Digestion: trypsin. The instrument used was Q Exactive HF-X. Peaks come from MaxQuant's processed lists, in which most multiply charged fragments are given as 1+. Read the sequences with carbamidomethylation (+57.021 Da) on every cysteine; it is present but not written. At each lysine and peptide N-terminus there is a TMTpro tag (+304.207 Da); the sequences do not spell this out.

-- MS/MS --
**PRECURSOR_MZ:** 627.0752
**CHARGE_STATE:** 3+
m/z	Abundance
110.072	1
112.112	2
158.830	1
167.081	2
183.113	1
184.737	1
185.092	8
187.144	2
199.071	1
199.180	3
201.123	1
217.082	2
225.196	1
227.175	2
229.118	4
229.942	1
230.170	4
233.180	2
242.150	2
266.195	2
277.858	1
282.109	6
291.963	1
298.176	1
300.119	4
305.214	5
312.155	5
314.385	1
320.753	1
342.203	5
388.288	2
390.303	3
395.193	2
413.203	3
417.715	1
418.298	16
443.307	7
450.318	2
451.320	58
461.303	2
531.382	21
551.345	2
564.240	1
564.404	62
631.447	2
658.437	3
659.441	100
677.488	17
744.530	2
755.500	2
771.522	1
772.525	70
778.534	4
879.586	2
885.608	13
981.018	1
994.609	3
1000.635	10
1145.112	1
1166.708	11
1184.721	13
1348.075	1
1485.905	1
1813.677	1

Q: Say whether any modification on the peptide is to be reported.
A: No modification to report.

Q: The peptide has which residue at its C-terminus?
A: It is lysine (K).

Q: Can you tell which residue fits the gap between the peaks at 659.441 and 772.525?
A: Observed 113.084, residue mass 113.084, matched to leucine or isoleucine (L/I).

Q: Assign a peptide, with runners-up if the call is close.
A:
* LIQIIDTTLLK - 99%

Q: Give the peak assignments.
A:
199.07: int. DT-H2O
199.18: int. II-CO
201.12: int. ID-CO
217.08: int. DT
227.18: int. II
229.12: int. ID
242.15: int. IQ
305.21: cleaved tag
342.20: int. IID
390.30: a1
418.30: b1
451.32: y1
531.38: b2
564.40: y2
631.45: a3
659.44: b3
677.49: y3
744.53: a4
755.50: b4-NH3
772.53: b4
778.53: y4
879.59: y5
885.61: b5
994.61: y6
1000.64: b6
1184.72: b8-H2O

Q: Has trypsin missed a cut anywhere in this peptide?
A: None were missed.

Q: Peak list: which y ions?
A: y1, y2, y3, y4, y5 and y6.